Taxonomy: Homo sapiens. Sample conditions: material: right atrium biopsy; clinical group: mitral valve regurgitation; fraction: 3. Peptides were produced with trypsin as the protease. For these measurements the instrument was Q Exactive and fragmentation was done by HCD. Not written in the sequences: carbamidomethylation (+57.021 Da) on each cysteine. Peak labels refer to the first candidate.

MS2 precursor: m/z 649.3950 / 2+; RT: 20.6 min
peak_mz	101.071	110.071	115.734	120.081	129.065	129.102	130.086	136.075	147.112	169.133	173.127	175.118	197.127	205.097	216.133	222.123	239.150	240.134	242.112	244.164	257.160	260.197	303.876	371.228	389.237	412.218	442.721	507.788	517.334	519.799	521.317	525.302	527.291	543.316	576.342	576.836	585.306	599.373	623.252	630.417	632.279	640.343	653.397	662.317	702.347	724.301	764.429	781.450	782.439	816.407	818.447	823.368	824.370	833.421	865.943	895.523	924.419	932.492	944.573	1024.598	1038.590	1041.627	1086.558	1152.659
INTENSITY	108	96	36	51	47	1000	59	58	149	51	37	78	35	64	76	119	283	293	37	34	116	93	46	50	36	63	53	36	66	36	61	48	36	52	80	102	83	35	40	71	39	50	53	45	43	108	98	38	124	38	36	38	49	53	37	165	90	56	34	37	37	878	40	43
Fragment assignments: y1 +K at 147.112; y2 +I at 260.197; y3 +E at 389.237; y4 +K at 517.334; y5 +L at 630.417; y8 +NSI at 944.573; y9 +P at 1041.627; y9++ at 521.317; b2 +KQ at 257.160; b7 at 781.450; b9 +KE at 1038.590; b9++ at 519.799; b10++ +I at 576.342; y1-H2O at 129.102; y1-NH3 at 130.086; y3-H2O at 371.228; y9-NH3 at 1024.598; y10-NH3 at 1152.659; y10-NH3++ at 576.836; b2-H2O at 239.150; b2-NH3 at 240.134; b7-NH3 at 764.429; int PNSI at 412.218; int PNSIL at 525.302; int PNSILK at 653.397; immonium Q at 101.071
Candidate sequences:
  KQPNSILKEIK (very high, 99%)
PTMs: none
Formula: C58H104N16O17
Calculated monoisotopic mass: 1296.7765 Da
Mass error: -0.8 ppm
Intensity explained: 64%
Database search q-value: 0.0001
Source protein: Leiomodin-2 (LMOD2, Q6P5Q4)
Location: 487-497
Precursor neutral mass: 1296.775 Da
Order not shown by the fragments: K1-Q2, N4-I6